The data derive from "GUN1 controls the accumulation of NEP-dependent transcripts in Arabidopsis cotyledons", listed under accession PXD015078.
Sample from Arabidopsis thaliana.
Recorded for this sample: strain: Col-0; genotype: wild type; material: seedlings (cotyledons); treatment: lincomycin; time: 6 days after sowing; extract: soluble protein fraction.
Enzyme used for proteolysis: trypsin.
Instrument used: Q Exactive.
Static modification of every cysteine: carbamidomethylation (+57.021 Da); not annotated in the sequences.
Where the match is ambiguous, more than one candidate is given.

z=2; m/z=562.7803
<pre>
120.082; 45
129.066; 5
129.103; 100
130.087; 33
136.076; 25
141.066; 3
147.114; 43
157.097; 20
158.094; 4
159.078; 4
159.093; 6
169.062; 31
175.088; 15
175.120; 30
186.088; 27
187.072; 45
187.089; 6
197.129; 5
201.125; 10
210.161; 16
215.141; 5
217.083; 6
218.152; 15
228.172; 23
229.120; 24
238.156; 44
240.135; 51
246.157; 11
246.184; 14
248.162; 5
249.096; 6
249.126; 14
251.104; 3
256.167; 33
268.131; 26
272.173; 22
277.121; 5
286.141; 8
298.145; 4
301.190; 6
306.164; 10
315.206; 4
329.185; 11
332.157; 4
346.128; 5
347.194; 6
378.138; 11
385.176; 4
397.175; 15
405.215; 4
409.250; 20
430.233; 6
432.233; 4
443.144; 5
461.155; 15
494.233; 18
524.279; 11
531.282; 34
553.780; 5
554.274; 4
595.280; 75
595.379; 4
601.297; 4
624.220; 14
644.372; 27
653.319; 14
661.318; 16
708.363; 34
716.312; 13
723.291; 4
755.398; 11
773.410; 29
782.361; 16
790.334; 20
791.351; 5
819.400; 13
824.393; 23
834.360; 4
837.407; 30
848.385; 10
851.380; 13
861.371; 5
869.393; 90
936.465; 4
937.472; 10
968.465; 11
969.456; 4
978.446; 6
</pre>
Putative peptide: (+27.99)-KVSEEDYVK
Probability correct: 90%
Formula: C49H77N11O19
Theoretical neutral mass: 1123.5397 Da
Explained intensity: 38%
Bonds covered: 8 of 8
Measured neutral mass: 1123.546 Da
Assigned peaks: 147.114 = y1; 246.184 = y2; 409.250 = y3; 524.279 = y4; 653.319 = y5; 782.361 = y6; 869.393 = y7; 968.465 = y8; 157.097 = b1; 256.167 = b2; 716.312 = b6; 978.446 = b8; 130.087 = y1-NH3; 851.380 = y7-H2O; 238.156 = b2-H2O; 861.371 = b7-H2O; 129.103 = a1; 228.172 = a2; 315.206 = a3; 553.780 = prec-H2O^2+; 554.274 = prec-NH3^2+; 346.128 = int. SEE; 461.155 = int. SEED; 136.076 = imm Y